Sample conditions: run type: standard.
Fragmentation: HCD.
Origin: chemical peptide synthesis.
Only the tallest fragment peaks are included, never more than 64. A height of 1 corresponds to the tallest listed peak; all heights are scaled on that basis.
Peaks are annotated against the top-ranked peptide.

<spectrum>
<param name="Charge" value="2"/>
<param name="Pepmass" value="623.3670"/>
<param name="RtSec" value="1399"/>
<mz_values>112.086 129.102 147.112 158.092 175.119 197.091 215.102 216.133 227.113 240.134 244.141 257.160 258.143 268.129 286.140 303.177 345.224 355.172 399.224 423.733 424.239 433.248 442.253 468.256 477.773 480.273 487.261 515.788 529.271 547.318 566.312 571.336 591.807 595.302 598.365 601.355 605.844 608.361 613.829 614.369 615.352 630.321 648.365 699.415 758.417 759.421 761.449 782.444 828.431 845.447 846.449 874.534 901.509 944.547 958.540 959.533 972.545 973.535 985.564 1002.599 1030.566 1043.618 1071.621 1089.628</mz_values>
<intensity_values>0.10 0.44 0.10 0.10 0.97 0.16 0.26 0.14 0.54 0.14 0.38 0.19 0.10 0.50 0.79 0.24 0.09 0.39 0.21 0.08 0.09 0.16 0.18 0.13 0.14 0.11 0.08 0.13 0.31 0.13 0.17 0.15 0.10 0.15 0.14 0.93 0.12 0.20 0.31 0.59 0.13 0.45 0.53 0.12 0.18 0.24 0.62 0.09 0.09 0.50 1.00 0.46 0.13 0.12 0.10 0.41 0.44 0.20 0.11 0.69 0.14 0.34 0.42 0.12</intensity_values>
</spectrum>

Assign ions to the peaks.
175.119 -> y1 +R, 345.224 -> y3 +AV, 547.318 -> y5 +TT, 648.365 -> y6 +T, 761.449 -> y7 +L, 874.534 -> y8 +I, 1002.599 -> y9 +Q, 244.141 -> b2 +SR, 598.365 -> b5 +QIL, 699.415 -> b6 +T, 901.509 -> b8 +TT, 972.545 -> b9 +A, 1071.621 -> b10 +V, 158.092 -> y1-NH3, 257.160 -> y2-NH3, 985.564 -> y9-NH3, 571.336 -> y10-NH3++, 227.113 -> b2-NH3, 355.172 -> b3-NH3, 468.256 -> b4-NH3, 782.444 -> b7-H2O, 442.253 -> b8-H2O++, 477.773 -> b9-H2O++, 944.547 -> a9, 1043.618 -> a10, 112.086 -> immonium R-NH3

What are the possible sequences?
{"SRQILTTTAVR": "very high, 99%"}

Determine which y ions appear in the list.
y1, y3, y5, y6, y7, y8 and y9.

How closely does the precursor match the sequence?
The mass error is -0.5 ppm, as the calculated m/z is 623.3673.

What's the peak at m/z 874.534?
m/z 874.534 = y8; the last 8 residues (ILTTTAVR), charge 1+.